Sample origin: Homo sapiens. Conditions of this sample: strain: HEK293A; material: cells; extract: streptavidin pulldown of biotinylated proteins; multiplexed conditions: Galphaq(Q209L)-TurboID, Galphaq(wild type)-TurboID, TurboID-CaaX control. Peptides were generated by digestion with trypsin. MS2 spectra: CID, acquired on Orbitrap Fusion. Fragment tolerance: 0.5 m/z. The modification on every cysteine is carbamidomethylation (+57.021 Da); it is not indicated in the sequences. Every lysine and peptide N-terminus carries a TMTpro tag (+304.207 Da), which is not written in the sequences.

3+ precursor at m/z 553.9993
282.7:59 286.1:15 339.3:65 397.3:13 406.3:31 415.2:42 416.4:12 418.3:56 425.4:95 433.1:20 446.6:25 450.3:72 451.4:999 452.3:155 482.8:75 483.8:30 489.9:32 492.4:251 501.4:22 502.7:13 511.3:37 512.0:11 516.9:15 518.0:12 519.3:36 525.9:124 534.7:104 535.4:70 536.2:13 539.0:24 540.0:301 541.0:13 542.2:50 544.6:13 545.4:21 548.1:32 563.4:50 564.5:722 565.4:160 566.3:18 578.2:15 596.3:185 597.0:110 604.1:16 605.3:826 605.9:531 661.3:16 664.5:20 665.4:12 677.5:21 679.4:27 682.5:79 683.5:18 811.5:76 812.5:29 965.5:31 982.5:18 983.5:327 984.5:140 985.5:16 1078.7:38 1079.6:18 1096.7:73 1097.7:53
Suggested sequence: LTYEN(deam)GLLK - 95%
PTMs: deamidation on N5
Elemental formula: C64[13C]14H128N12[15N]4O22
Precursor mass error: +1.2 ppm
Share of listed intensity explained: 74%
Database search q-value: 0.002
Source protein: Cation-independent mannose-6-phosphate receptor (IGF2R, P11717)
Protein positions: 1302-1310
Species: Homo sapiens
Fragment matches: {"451.4": "y1", "564.5": "y2", "282.7": "y2++", "677.5": "y3", "339.3": "y3++", "425.4": "y5++", "489.9": "y6++", "418.3": "b1", "519.3": "b2", "682.5": "b3", "811.5": "b4", "406.3": "b4++", "983.5": "b6", "492.4": "b6++", "1096.7": "b7", "605.3": "b8++", "501.4": "b2-H2O", "965.5": "b6-H2O", "1078.7": "b7-H2O", "540.0": "b7-H2O++", "596.3": "b8-H2O++", "452.3": "y1 13C", "565.4": "y2 13C", "683.5": "b3 13C", "812.5": "b4 13C", "984.5": "b6 13C", "1097.7": "b7 13C"}